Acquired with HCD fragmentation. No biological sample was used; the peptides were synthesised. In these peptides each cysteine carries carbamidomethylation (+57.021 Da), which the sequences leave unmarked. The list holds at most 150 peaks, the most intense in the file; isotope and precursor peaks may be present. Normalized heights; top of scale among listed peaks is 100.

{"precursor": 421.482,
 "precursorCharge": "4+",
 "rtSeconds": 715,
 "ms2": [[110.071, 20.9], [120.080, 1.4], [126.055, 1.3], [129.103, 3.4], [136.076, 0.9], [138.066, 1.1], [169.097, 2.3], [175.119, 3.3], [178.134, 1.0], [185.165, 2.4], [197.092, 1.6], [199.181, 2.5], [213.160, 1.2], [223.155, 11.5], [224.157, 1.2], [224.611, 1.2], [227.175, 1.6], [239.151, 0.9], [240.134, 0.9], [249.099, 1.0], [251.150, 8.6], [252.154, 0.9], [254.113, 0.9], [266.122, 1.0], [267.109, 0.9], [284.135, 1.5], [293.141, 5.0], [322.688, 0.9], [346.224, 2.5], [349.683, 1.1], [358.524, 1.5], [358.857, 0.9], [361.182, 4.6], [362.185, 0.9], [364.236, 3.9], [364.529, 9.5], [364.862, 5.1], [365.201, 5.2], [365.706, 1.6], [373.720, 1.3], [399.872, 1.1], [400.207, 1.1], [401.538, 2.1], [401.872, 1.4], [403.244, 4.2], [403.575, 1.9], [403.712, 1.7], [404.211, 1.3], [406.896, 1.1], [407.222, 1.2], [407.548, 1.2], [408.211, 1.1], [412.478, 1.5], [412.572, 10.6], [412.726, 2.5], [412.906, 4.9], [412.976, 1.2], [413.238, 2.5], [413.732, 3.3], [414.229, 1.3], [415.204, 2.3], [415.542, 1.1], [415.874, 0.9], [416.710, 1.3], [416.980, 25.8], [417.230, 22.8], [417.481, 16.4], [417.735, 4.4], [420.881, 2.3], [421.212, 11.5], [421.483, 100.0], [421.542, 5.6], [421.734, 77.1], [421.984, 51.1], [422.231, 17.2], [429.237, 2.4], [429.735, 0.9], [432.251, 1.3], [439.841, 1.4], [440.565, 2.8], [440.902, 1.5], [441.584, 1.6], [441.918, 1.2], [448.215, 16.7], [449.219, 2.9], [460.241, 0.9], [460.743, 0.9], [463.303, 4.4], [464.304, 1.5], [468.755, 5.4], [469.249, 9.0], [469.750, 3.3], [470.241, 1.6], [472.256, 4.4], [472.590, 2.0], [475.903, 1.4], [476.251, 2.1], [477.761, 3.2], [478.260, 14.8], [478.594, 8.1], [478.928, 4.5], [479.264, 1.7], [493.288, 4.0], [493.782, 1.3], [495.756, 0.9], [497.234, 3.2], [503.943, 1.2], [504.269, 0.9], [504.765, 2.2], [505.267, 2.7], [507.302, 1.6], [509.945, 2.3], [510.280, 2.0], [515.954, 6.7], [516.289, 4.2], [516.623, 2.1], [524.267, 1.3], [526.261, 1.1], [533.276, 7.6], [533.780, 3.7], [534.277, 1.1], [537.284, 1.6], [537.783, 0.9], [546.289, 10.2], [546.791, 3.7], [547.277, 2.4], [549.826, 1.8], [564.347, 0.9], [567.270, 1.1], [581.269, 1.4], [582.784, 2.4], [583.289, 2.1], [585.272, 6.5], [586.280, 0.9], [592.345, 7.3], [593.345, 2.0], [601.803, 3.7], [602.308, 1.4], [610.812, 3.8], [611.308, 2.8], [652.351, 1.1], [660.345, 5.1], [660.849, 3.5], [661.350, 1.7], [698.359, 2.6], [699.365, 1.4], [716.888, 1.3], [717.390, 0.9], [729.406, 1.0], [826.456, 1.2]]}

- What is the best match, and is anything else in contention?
  HILVEHQKIHSGER, very high

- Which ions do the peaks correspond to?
  175.12: y1 | 361.18: y3 | 448.22: y4 | 224.61: y4++ | 585.27: y5 | 293.14: y5++ | 698.36: y6 | 349.68: y6++ | 826.46: y7 | 413.73: y7++ | 477.76: y8++ | 546.29: y9++ | 364.53: y9+++ | 610.81: y10++ | 407.55: y10+++ | 660.35: y11++ | 440.57: y11+++ | 716.89: y12++ | 478.26: y12+++ | 515.95: y13+++ | 251.15: b2 | 364.24: b3 | 463.30: b4 | 592.35: b5 | 729.41: b6 | 429.24: b7++ | 493.29: b8++ | 549.83: b9++ | 412.57: b10+++ | 441.58: b11+++ | 567.27: y5-H2O | 284.14: y5-H2O++ | 468.76: y8-H2O++ | 469.25: y8-NH3++ | 537.28: y9-H2O++ | 601.80: y10-H2O++ | 346.22: b3-H2O | 223.16: a2 | 564.35: a5 | 416.98: p-H2O++++ | 417.23: p-NH3++++ | 421.48: p++++ | 185.17: internal-LV-CO | 199.18: internal-IL-CO | 213.16: internal-LV | 227.18: internal-IL | 249.10: internal-EH-H2O | 267.11: internal-EH | 479.26: internal-LVEH | 507.30: internal-HQKI | 110.07: immonium H | 224.16: a2 13C | 252.15: b2 13C | 362.19: y3 13C | 364.86: y9+++ 13C | 412.91: b10+++ 13C | 413.24: b10+++ 13C2 | 414.23: y7++ 13C | 417.48: p-NH3++++ 13C | 417.74: p-NH3++++ 13C2 | 421.73: p++++ 13C | 421.98: p++++ 13C2 | 422.23: p++++ 13C3 | 429.74: b7++ 13C | 440.90: y11+++ 13C | 441.92: b11+++ 13C | 449.22: y4 13C | 464.30: b4 13C | 469.75: y8-NH3++ 13C | 478.59: y12+++ 13C | 478.93: y12+++ 13C2 | 516.29: y13+++ 13C | 516.62: y13+++ 13C2 | 537.78: y9-H2O++ 13C | 546.79: y9++ 13C | 586.28: y5 13C | 593.35: b5 13C | 602.31: y10-H2O++ 13C | 660.85: y11++ 13C | 661.35: y11++ 13C2 | 699.37: y6 13C | 717.39: y12++ 13C

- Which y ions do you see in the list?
  y1, y3, y4, y5, y6, y7, y8, y9, y10, y11, y12 and y13.

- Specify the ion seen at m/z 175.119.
  mz=175.119; ion=y1; description=the last residue (R), charge 1+